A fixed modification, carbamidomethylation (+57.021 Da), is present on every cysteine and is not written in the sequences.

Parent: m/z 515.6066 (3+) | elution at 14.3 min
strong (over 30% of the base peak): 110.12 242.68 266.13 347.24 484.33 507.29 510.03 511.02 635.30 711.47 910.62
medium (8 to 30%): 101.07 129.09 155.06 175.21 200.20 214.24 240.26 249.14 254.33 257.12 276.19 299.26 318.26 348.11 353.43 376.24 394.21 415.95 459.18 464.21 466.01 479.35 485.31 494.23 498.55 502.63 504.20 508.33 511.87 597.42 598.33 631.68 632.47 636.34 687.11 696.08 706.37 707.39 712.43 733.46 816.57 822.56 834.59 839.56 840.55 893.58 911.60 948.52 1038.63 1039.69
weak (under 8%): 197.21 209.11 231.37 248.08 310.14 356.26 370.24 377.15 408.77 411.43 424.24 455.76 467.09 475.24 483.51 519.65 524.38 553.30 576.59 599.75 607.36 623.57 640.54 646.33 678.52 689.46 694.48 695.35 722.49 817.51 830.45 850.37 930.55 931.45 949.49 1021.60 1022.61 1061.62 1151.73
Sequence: HQQIQAQNLHATR
Probability: 0.99
Runners-up: none
PTMs: none; Formula: C64H105N25O20; Theoretical neutral mass: 1543.7968 Da; Cleavages seen: 11 of 12; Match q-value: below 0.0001; Taxon: Toxoplasma gondii; Observed mass: 1543.798 Da; Order taken from the database: H1-Q2
Fragment assignments: 110.12: immonium H | 175.21: y1 | 242.68: y4 2+ | 248.08: b2-H2O | 249.14: b2-NH3 | 254.33: b4 2+ | 266.13: b2 | 276.19: y2 | 299.26: y5 2+ | 318.26: b5 2+ | 347.24: y3 | 356.26: y6 2+ | 376.24: b3-H2O | 394.21: b3 | 408.77: b7-H2O 2+ | 455.76: y8 2+ | 466.01: b8-H2O 2+ | 479.35: a4 | 484.33: y4 | 485.31: y4 isotope | 507.29: b4 | 508.33: b4 isotope | 510.03: parent-H2O 3+ | 576.59: y10 2+ | 597.42: y5 | 598.33: y5 isotope | 607.36: a5 | 635.30: b5 or b11 2+ | 640.54: y11 2+ | 706.37: b6 | 707.39: b6 isotope | 711.47: y6 | 712.43: y6 isotope | 834.59: b7 | 839.56: y7 | 840.55: y7 isotope | 910.62: y8 | 911.60: y8 isotope | 930.55: b8-H2O | 931.45: b8-NH3 | 948.52: b8 | 949.49: b8 isotope | 1021.60: y9-NH3 | 1022.61: y9-NH3 isotope | 1038.63: y9 | 1039.69: y9 isotope | 1061.62: b9 | 1151.73: y10

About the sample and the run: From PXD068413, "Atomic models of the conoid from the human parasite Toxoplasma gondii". Origin (species): Toxoplasma gondii. The digestion used trypsin. The spectra were recorded on Orbitrap Eclipse. The fragment scans are low resolution (about ±0.5 m/z).